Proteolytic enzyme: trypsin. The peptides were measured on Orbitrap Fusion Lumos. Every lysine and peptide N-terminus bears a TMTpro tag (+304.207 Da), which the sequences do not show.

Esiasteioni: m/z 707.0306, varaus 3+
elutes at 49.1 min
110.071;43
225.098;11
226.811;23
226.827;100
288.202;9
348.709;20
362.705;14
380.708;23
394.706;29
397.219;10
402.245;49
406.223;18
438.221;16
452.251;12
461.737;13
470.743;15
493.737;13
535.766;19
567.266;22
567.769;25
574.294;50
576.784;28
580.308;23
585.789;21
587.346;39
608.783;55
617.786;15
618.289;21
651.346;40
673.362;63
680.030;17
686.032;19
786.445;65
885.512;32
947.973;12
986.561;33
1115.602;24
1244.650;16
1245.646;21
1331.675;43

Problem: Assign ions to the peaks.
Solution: y2 +LR at 288.202, y3 +N at 402.245, y5 +GD at 574.294, y6 +V at 673.362, y7 +I at 786.445, y8 +V at 885.512, y9 +T at 986.561, y10 +E at 1115.602, y11 +E at 1244.650, y12 +S at 1331.675, b1 +M[+15.9949] at 452.251, b2 +Q at 580.308, b3 +A at 651.346, b4++ +H at 394.706, b5++ +S at 438.221, b7++ +EE at 567.266, b8++ +T at 617.786, b3-CH4SO at 587.346, b6-H2O++ at 493.737, b8-H2O++ at 608.783, internal-HS at 225.098, immonium H at 110.071, b7++ isotope at 567.769, b8++ isotope at 618.289, y11 isotope at 1245.646

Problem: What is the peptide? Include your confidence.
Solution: M[+15.9949]QAHSEETVIVGDNLR
Confidence: 99%
Also possible: none in contention

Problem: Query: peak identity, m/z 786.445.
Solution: The signal at m/z 786.445 corresponds to y7, namely the last 7 residues (IVGDNLR), charge 1+.

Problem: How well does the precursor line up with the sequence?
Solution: Theoretical m/z 707.0306; mass error 0.0 ppm.